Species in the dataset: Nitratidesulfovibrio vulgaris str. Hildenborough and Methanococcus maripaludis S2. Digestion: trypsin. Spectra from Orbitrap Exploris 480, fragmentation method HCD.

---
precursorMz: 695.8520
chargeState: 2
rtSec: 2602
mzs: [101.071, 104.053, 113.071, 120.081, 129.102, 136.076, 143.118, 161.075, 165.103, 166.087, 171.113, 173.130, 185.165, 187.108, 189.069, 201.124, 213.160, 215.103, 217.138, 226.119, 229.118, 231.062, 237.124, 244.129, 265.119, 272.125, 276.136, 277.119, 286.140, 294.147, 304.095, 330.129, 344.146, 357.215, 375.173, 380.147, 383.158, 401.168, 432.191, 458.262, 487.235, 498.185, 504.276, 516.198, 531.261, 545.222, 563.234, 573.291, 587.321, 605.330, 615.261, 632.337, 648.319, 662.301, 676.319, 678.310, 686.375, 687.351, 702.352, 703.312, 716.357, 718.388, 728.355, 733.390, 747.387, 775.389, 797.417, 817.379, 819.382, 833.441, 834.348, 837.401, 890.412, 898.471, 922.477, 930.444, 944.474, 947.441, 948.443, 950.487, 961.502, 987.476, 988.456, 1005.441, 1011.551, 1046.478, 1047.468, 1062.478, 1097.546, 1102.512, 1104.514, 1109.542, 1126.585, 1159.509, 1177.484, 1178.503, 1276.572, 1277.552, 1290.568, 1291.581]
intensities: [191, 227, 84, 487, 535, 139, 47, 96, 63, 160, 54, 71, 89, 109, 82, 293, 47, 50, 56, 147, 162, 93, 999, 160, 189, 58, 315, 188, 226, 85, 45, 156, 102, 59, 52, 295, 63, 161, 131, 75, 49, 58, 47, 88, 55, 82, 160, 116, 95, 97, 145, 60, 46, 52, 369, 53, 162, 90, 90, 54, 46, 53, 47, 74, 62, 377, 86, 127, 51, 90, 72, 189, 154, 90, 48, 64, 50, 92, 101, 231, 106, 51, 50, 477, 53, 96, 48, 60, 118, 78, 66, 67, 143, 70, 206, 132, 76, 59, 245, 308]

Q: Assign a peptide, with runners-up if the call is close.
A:
1. TYDLTKDIFQF (prob. 99%)

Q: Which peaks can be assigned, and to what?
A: y1 (166.087), y2 (294.147), y6 (797.417), y7 (898.471), y8 (1011.551), y9 (1126.585), b2 (265.119), b3 (380.147), b7 (837.401), b8 (950.487), b9 (1097.546), y2-H2O (276.136), y2-NH3 (277.119), y9-NH3 (1109.542), b7-H2O (819.382), a2 (237.124), int(KDI) (357.215), int(DLTK) (458.262), immonium Q (101.071), immonium F (120.081), immonium Y (136.076)

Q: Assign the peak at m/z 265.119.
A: You are looking at b2 at m/z 265.119, which corresponds to the first 2 residues (TY), charge 1+.

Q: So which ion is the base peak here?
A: You are looking at a2 at m/z 237.124, which corresponds to the first 2 residues (TY), charge 1+, minus CO.

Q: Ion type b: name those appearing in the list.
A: b2, b3, b7, b8 and b9.